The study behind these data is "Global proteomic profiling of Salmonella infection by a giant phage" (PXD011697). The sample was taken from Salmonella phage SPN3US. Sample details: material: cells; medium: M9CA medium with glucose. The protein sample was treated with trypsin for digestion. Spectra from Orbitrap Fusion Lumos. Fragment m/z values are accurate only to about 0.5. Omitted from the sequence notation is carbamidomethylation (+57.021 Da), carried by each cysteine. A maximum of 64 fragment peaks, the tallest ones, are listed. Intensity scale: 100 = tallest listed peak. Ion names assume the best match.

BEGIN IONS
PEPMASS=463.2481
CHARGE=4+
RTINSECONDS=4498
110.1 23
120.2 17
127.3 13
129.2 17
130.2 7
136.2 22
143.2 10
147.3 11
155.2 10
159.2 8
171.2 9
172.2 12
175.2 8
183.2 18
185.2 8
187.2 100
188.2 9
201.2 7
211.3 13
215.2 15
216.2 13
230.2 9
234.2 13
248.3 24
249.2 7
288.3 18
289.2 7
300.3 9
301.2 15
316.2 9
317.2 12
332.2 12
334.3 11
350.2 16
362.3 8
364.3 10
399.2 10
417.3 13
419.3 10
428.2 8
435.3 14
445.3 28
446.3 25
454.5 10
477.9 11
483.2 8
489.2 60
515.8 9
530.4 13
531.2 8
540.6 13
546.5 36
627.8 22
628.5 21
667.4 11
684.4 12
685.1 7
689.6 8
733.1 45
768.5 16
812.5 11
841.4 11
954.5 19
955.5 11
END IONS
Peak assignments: y1 at 175.2; y2 at 288.3; y3 at 417.3; y4 at 530.4; y5 at 667.4; y5++ at 334.3; y6 at 768.5; y7 at 954.5; y7++ at 477.9; y8++ at 546.5; y9++ at 627.8; y10++ at 684.4; y11++ at 733.1; y11+++ at 489.2; b2 at 215.2; a2 at 187.2; imm H at 110.1; imm Y at 136.2; imm W at 159.2; y7 M+1 at 955.5
Peptide matches:
1. TLGNPLYHWTHLELR (favoured, 75%)
2. TIGNPLYHWTHLELR (outside chance, 20%)
The sequence fits with Ile and with Leu.